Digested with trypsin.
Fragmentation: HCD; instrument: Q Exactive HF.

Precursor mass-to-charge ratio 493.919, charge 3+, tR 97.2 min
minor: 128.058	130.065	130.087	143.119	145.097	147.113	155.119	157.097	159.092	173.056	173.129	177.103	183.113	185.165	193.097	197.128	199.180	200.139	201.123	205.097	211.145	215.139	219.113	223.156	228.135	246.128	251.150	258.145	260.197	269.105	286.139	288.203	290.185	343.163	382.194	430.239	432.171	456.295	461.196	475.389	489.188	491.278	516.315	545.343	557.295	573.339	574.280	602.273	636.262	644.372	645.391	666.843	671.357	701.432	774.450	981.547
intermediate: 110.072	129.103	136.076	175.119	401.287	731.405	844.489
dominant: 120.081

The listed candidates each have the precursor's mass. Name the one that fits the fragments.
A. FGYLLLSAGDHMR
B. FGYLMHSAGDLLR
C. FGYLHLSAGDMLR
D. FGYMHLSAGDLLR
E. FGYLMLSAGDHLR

It is D, FGYMHLSAGDLLR. Series b and y, matched ions: 3 for A, 9 for B, 4 for C, 13 for D and 4 for E.

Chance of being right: 0.99
Fragment ions: 175.119: y1 +R; 288.203: y2 +L; 401.287: y3 +L; 516.315: y4 +D; 573.339: y5 +G; 644.372: y6 +A; 731.405: y7 +S; 844.489: y8 +L; 981.547: y9 +H; 491.278: y9^2; 666.843: y12^2 +GYM; 205.097: b2 +FG; 636.262: b5 +YMH; 177.103: a2; 173.056: GD internal; 173.129: LS-CO internal; 183.113: LS-H2O internal; 201.123: LS internal; 223.156: HL-CO internal; 251.150: HL internal; 269.105: MH internal; 286.139: GDL internal; 382.194: MHL internal; 432.171: YMH internal; 489.188: GYMH internal; 110.072: H immonium; 120.081: F immonium; 136.076: Y immonium